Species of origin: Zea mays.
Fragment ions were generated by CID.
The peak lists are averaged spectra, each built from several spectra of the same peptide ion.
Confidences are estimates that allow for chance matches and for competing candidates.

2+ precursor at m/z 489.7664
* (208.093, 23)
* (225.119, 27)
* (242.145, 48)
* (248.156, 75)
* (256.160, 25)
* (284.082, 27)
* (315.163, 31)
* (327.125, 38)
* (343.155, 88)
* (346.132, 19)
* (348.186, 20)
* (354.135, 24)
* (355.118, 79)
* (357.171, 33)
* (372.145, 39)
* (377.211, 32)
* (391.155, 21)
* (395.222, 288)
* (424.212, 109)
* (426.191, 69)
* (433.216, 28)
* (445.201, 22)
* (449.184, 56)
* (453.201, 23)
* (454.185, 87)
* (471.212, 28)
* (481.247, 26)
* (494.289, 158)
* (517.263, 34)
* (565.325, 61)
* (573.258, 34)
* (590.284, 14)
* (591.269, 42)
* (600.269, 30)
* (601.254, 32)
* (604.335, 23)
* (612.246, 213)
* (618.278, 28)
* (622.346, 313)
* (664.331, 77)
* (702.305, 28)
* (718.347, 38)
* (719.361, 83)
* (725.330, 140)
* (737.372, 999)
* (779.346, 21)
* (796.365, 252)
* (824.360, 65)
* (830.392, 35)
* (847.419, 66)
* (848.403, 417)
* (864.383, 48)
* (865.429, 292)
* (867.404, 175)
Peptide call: LQDGAVFTK [confident, 99%]
Share of listed intensity explained: 63%
Bond coverage: 7 of 8
Order not shown by the fragments: T8-K9
Peaks accounted for:
* (208.093, 23) "n/a"
* (225.119, 27) "b(2)-17"
* (242.145, 48) "b(2)"
* (248.156, 75) "y(2)"
* (256.160, 25) "n/a"
* (284.082, 27) "n/a"
* (315.163, 31) "n/a"
* (327.125, 38) "n/a"
* (343.155, 88) "internal DGAV"
* (346.132, 19) "n/a"
* (348.186, 20) "internal VFT"
* (354.135, 24) "n/a"
* (355.118, 79) "n/a"
* (357.171, 33) "b(3)"
* (372.145, 39) "internal QDGA"
* (377.211, 32) "y(3)-18"
* (391.155, 21) "n/a"
* (395.222, 288) "y(3)"
* (424.212, 109) "y(8)-18^2"
* (426.191, 69) "n/a"
* (433.216, 28) "y(8)^2"
* (445.201, 22) "n/a"
* (449.184, 56) "n/a"
* (453.201, 23) "n/a"
* (454.185, 87) "n/a"
* (471.212, 28) "n/a"
* (481.247, 26) "p-17^2"
* (494.289, 158) "y(4)"
* (517.263, 34) "n/a"
* (565.325, 61) "y(5)"
* (573.258, 34) "n/a"
* (590.284, 14) "n/a"
* (591.269, 42) "n/a"
* (600.269, 30) "n/a"
* (601.254, 32) "n/a"
* (604.335, 23) "y(6)-18"
* (612.246, 213) "n/a"
* (618.278, 28) "n/a"
* (622.346, 313) "y(6)"
* (664.331, 77) "n/a"
* (702.305, 28) "n/a"
* (718.347, 38) "n/a"
* (719.361, 83) "y(7)-18"
* (725.330, 140) "n/a"
* (737.372, 999) "y(7)"
* (779.346, 21) "n/a"
* (796.365, 252) "n/a"
* (824.360, 65) "n/a"
* (830.392, 35) "n/a"
* (847.419, 66) "y(8)-18"
* (848.403, 417) "y(8)-17"
* (864.383, 48) "n/a"
* (865.429, 292) "y(8)"
* (867.404, 175) "n/a"